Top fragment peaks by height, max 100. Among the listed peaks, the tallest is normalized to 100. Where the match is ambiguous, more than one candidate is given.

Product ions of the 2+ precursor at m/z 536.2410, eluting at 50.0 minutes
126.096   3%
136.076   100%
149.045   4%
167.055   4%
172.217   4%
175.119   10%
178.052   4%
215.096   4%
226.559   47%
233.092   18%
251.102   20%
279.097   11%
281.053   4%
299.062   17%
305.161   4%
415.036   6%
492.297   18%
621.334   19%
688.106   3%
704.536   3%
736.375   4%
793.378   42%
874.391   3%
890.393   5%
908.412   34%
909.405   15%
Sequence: YDGDEGLFR [firm]
Modifications: none | Calculated mass: 1070.4669 Da | Mass error: +0.5 ppm | Share of listed intensity explained: 66% | Cleavages seen: 6 of 8 | Observed mass: 1070.467 Da | Order taken from the database: G6-F8
Ions assigned:
136.076 → immonium Y
175.119 → y1
251.102 → a2
279.097 → b2
305.161 → y2-NH3
492.297 → y4
621.334 → y5
736.375 → y6
793.378 → y7
890.393 → y8-H2O
908.412 → y8

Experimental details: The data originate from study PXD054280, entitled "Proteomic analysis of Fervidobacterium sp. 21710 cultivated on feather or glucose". Cleavage enzyme: trypsin. Data were collected on Orbitrap Exploris 480.